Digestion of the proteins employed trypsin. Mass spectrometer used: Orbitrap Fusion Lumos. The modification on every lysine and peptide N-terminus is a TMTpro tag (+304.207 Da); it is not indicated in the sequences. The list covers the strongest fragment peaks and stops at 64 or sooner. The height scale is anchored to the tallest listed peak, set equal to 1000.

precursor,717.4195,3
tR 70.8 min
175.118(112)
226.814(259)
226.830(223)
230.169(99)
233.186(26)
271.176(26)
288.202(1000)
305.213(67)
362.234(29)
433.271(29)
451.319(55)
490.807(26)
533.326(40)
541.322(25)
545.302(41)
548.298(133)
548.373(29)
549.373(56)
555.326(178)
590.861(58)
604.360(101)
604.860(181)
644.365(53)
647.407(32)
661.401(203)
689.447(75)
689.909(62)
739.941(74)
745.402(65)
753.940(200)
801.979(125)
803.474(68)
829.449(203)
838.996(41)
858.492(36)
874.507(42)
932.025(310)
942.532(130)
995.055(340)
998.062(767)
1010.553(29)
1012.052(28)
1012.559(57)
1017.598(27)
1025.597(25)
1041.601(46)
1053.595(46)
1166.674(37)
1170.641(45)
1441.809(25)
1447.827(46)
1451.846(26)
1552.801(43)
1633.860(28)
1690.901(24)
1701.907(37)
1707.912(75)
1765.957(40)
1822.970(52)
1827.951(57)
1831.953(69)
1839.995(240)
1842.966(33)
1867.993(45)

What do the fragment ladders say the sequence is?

The precursor at m/z 717.4195 with charge 3+ has a neutral mass of 2149.237 Da.

y series, C-terminal end first, starting from the mass of water plus a proton (19.018):
y1 175.118: +156.100 = R
y2 288.202: +113.084 = L/I
y? 545.302: +257.100 = a gap consistent with A + W, or E + Q
y? 644.365: +99.063 = V
y? 829.449: +185.084 = a gap consistent with A + N, or G + Q
y? 942.532: +113.083 = L/I
y? 1041.601: +99.069 = V
y? 1170.641: +129.040 = a mass that would fit E
From the last y ion to the intact peptide (MH+): 979.60 = a gap that this step does not resolve

b ladder, starting at 1.007 for a proton, read from the N-terminus:
b1 362.234: +361.227 = G with the terminal +304.21
b2 433.271: +71.037 = A
b3 548.298: +115.027 = D

Joining the ladders at b 548.298 and y 1170.641: 432.31 = K(+304.21)

Combined: GADK[129.040]VL[185.084]V[257.100]LR. These steps give only the mass of each gap. L is written for L/I.

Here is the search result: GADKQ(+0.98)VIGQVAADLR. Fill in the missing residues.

Q(+0.98) accounts for the 129.040 gap (calc. 129.043).
GQ accounts for the 185.084 gap (calc. 185.080).
AAD accounts for the 257.100 gap (calc. 257.101).
Peptide mass: 2149.235 Da (calculated).

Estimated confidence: 99%
Fragment annotation:
175.118	y1
271.176	y2-NH3
288.202	y2
305.213	tag ion
362.234	b1
433.271	b2
490.807	b4^2
545.302	y5
548.298	b3
555.326	b5^2
604.860	b6^2
644.365	y6
661.401	b7^2
689.909	b8^2
753.940	b9^2
801.979	y12^2
803.474	b10^2
829.449	y8
838.996	b11^2
874.507	b12^2
932.025	b13^2
942.532	y9
1041.601	y10
1170.641	y11